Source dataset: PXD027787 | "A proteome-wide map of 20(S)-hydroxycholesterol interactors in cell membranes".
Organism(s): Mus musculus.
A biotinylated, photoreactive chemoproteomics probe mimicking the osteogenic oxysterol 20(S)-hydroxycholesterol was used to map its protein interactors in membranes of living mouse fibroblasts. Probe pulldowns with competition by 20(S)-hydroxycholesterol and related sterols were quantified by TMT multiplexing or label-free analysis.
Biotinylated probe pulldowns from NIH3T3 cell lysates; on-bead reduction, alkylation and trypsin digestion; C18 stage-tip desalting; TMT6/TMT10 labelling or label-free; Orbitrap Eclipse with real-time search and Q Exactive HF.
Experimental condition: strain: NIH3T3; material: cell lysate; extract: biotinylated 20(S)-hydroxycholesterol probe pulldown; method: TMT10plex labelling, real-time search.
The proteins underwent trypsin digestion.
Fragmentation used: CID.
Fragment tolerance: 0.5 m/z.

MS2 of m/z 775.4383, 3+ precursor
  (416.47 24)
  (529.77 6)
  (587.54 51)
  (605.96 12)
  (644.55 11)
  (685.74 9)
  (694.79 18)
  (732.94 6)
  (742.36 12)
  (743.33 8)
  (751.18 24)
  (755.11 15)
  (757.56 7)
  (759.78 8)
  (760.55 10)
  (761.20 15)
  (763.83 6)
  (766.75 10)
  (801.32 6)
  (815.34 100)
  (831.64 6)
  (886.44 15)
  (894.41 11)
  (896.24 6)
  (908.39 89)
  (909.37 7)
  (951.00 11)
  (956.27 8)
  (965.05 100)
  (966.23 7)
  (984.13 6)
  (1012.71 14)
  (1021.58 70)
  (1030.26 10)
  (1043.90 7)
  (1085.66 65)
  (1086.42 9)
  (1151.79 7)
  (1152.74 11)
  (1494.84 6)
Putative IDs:
- (tmt)-EK(tmt)DNIDITLQWLIQH | 99%
Modifications: a TMT 6/10/11-plex tag on the N-terminus and a TMT 6/10/11-plex tag on K2; Monoisotopic mass: 2323.2942 Da; Precursor error: -0.5 ppm; Matched intensity: 51%; Observed mass: 2323.293 Da; Specificity: one end was not made by the enzyme; Stretches of unproven order: E1-D3, N4-I5, I7-T8, Q14-H15
Matched peaks:
  815.34 b10^2
  908.39 b11^2
  1021.58 b13^2
  587.54 b6^2
  416.47 b3^2
  751.18 b9^2
  694.79 b8^2
  742.36 b9-H2O^2 or b9-NH3^2
  685.74 b8-H2O^2 or b8-NH3^2
  1151.79 y9
  529.77 b5^2
  831.64 b3